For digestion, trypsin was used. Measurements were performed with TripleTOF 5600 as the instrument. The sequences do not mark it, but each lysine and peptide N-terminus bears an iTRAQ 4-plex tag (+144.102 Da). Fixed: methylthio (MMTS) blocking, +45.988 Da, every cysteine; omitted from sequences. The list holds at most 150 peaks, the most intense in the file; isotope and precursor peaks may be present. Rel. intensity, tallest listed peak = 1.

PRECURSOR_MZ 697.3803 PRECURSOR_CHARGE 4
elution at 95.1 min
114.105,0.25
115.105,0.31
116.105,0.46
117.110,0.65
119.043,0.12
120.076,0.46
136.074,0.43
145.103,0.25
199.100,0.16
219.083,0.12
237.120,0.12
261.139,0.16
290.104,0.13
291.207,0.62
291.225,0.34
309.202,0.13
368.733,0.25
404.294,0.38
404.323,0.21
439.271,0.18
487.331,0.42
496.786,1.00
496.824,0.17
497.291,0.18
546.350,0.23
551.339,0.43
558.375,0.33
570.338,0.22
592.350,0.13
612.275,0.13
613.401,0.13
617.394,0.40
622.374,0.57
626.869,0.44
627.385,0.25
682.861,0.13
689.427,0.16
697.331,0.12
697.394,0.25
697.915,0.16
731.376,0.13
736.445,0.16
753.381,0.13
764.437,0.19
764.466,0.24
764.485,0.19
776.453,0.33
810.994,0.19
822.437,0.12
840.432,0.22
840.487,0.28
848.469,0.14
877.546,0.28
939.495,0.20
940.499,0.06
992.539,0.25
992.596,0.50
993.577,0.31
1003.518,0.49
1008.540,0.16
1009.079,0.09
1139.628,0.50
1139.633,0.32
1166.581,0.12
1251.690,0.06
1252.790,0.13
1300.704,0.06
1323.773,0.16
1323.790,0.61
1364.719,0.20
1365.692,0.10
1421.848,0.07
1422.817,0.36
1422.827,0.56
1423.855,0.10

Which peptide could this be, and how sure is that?
KEAFLDFLAVPTYYSMAM[+15.9949]LK
Certainty: near certain

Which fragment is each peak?
* 404.294 = y(2)
* 551.339 = y(3)
* 622.374 = y(4)
* 840.432 = y(6)
* 1003.518 = y(7)
* 1166.581 = y(8)
* 546.350 = b(2)
* 617.394 = b(3)
* 309.202 = b(3)++
* 764.466 = b(4)
* 877.546 = b(5)
* 439.271 = b(5)++
* 496.786 = b(6)++
* 1139.633 = b(7)
* 626.869 = b(8)++
* 1323.773 = b(9)
* 1422.827 = b(10)
* 558.375 = y(4)-CH4SO
* 776.453 = y(6)-CH4SO
* 822.437 = y(6)-H2O
* 1008.540 = b(15)-H2O++
* 219.083 = int. SM
* 612.275 = int. PTYYS
* 136.074 = imm. Y
* 114.105 = reporter ion
* 115.105 = reporter ion
* 116.105 = reporter ion
* 117.110 = reporter ion
* 497.291 = b(6)++ iso1